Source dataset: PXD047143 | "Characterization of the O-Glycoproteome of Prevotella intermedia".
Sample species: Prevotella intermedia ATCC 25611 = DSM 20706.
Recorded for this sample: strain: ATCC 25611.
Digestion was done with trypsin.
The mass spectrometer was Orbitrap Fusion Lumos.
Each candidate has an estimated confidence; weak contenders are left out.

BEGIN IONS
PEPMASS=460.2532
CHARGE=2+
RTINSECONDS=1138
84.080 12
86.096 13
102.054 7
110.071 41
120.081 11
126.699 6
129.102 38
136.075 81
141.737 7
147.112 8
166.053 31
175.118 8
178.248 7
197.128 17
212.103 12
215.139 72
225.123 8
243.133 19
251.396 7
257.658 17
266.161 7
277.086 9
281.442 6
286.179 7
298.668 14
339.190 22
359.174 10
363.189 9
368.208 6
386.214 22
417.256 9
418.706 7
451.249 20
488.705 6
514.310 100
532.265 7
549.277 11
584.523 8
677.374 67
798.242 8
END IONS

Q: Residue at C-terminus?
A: Lysine (K)

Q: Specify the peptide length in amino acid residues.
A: Residues: 7.

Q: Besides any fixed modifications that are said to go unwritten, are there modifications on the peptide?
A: No, none to report.

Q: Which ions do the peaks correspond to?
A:
84.080,immonium K-NH3
86.096,immonium L/I
102.054,a1
129.102,y1-H2O
136.075,immonium Y
147.112,y1
212.103,internal PN
215.139,a2
225.123,b2-H2O
243.133,b2
257.658,y4 2+
339.190,y5 2+
417.256,y3
451.249,prec-H2O 2+
514.310,y4
677.374,y5

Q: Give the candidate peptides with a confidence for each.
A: EIYPNRK
Match confidence: 90%
Next best: n/a

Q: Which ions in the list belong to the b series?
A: b2.

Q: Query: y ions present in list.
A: y1, y3, y4 and y5.

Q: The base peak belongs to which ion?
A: The ion y4 accounts for m/z 514.310: the last 4 residues (PNRK), charge 1+.

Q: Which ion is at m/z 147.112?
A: The annotation at m/z 147.112 is y1, which stands for the last residue (K), charge 1+.